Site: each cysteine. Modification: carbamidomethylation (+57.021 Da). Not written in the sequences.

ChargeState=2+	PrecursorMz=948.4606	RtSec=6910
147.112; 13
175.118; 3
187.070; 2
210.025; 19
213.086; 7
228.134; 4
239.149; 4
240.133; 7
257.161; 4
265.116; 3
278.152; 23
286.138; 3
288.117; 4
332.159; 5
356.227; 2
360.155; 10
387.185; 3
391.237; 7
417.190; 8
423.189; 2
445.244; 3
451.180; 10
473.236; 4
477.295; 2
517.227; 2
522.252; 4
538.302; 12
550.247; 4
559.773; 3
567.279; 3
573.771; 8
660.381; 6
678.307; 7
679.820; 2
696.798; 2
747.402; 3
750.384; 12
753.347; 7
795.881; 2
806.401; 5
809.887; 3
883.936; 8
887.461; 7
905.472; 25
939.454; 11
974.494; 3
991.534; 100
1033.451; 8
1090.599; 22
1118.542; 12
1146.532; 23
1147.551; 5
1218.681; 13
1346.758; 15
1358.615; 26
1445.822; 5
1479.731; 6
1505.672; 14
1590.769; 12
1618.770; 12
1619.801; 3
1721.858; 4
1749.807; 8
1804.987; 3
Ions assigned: b12 (1358.615) | b10 (1146.532) | y2 (278.152) | b13 (1505.672) | y1 (147.112) | y4 (538.302) | a14 (1590.769) | y6 (750.384) | a10 (1118.542) | b14 (1618.770) | prec-H2O²⁺ (939.454) | internal PDF (360.155) | b3 (417.190) | y15²⁺ (883.936) | b10²⁺ (573.771) | b15 (1749.807) | b9 (1033.451) | b13²⁺ (753.347) | y3 (391.237) | y13 (1479.731) | internal LPDF (473.236) | b14²⁺ (809.887) | b9²⁺ (517.227) | b12²⁺ (679.820)
First choice: EMRPGYGQNLPDFIMK
Estimated confidence: near certain, 99%
Other contenders: n/a
PTMs: none
Intensity explained: 43%
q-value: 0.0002
Measured neutral mass: 1894.907 Da
Probable second peptide in the scan: YTGEVQKVPFSPLQFR (2+), giving y1 (175.118) | b2 (265.116) | b4 (451.180) | b5 (550.247) | y5 (660.381) | b6 (678.307) | b7 (806.401) | b8 (905.472) | y8 (991.534) | y9 (1090.599) | y11 (1346.758) | y12 (1445.822)

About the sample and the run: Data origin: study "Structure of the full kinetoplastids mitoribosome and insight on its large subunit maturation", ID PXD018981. The study covers Leishmania tarentolae and Trypanosoma cruzi cruzi. Digestion was done with trypsin. The experiment used Q Exactive as its mass spectrometer.